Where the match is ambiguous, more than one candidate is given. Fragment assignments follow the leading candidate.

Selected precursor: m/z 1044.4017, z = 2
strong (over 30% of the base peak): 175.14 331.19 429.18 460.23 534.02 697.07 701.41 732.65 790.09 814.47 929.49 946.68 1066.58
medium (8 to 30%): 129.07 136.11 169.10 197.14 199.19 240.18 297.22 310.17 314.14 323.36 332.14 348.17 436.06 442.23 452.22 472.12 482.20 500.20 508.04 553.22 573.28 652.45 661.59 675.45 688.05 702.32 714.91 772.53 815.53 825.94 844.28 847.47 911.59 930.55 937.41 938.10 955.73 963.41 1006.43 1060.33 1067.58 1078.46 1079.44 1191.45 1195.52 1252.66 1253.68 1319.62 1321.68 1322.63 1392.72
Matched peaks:
y1	175.14
b2-H3PO4	199.19
b3-H3PO4 or y3-NH3	314.14
y3	331.19
b4-H3PO4	429.18
y4-H2O	442.23
y4	460.23
b5-H3PO4	500.20
y9^2+	534.02
y5	573.28
y13-H3PO4^2+	697.07
y6	701.41
y6 M+1	702.32
y14-H3PO4^2+	732.65
y15-H3PO4^2+	790.09
y7	814.47
y7 M+1	815.53
y16-H3PO4^2+	847.47
y8	929.49
y8 M+1	930.55
y9	1066.58
y9 M+1	1067.58
y10	1195.52
y11	1252.66
y11 M+1	1253.68
y12-H3PO4	1321.68
y12-H3PO4 M+1	1322.63
y13-H3PO4	1392.72
Call: S[Phospho]EDDAAS[Phospho]GEHDIQIEGVR
Certainty: 0.99
Alternative assignments: -
Mods: phosphorylation on S1 and phosphorylation on S7
Elemental formula: C77H124N24O40P2
Monoisotopic mass: 2086.7882 Da
Matched intensity: 58%
Bonds covered: 10 of 17
From protein: Synaptic vesicle 2-related protein (Svop, Q8BFT9)
Protein positions: 25-42
Protein's organism: Mus musculus
Observed mass: 2086.789 Da

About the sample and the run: The sample is from Mus musculus. Instrument = Orbitrap Fusion Lumos. Fragment masses are of low resolution, good to about 0.5 m/z.